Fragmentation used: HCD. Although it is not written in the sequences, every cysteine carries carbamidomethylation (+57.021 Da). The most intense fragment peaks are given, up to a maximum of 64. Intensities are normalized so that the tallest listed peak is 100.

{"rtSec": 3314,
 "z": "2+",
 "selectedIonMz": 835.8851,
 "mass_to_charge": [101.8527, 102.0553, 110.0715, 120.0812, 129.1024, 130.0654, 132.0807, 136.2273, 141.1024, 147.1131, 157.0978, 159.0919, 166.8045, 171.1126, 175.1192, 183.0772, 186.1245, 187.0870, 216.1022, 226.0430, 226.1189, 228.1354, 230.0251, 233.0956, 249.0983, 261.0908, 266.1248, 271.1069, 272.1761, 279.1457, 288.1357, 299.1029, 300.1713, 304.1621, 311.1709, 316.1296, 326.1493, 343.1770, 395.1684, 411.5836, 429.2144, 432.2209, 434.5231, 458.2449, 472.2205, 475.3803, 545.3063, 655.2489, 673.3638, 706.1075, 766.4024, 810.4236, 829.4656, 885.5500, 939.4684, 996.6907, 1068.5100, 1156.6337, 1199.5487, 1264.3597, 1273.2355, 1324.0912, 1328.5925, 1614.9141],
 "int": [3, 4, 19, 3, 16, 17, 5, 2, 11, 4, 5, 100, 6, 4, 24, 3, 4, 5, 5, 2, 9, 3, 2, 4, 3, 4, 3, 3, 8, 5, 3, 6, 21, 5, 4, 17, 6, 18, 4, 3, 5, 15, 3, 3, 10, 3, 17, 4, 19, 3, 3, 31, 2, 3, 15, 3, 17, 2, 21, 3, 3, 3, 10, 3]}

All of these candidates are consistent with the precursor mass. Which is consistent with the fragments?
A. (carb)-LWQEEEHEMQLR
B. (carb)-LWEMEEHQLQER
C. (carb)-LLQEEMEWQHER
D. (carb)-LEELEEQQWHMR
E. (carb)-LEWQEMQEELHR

(carb)-LWEMEEHQLQER, choice B. Counting the matched b and y ions gives 4 for A, 13 for B, 3 for C, 2 for D and 4 for E.

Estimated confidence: 0.99
Peak labels: [(102.0553, "immonium E"), (110.0715, "immonium H"), (129.1024, "a1"), (157.0978, "b1"), (159.0919, "immonium W"), (175.1192, "y1"), (233.0956, "internal-EM-CO"), (261.0908, "internal-EM"), (266.1248, "internal-HQ"), (288.1357, "internal-WE-CO"), (304.1621, "y2"), (316.1296, "internal-WE"), (343.1770, "b2"), (395.1684, "internal-EHQ"), (432.2209, "y3"), (472.2205, "b3"), (545.3063, "y4"), (673.3638, "y5"), (810.4236, "y6"), (939.4684, "y7"), (1068.5100, "y8"), (1199.5487, "y9"), (1328.5925, "y10")]